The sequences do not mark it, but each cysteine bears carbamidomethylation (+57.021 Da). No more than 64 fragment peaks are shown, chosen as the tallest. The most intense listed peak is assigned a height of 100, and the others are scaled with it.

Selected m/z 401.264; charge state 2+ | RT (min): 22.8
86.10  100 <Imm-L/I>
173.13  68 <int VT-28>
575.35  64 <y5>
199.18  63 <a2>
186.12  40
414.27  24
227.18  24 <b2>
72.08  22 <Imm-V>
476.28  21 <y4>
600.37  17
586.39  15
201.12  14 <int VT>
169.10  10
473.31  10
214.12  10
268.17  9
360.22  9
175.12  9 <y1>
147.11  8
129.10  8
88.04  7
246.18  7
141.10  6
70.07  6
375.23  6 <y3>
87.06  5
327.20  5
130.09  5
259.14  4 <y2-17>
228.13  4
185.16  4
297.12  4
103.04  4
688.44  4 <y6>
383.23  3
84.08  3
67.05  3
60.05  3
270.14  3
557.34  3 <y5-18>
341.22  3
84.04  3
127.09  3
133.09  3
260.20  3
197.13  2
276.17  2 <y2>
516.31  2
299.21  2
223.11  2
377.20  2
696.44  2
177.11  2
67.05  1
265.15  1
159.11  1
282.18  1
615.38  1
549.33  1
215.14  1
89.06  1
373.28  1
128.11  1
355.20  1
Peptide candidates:
#1 LIVTVTR | 0.99
PTMs: none
Molecular formula: C36H68N10O10
Explained intensity: 60%
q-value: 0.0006
Order taken from the database: none

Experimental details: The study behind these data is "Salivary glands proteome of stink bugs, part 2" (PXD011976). Biological source: Nezara viridula. Protease for the digest: trypsin. Data acquired on Q Exactive Plus.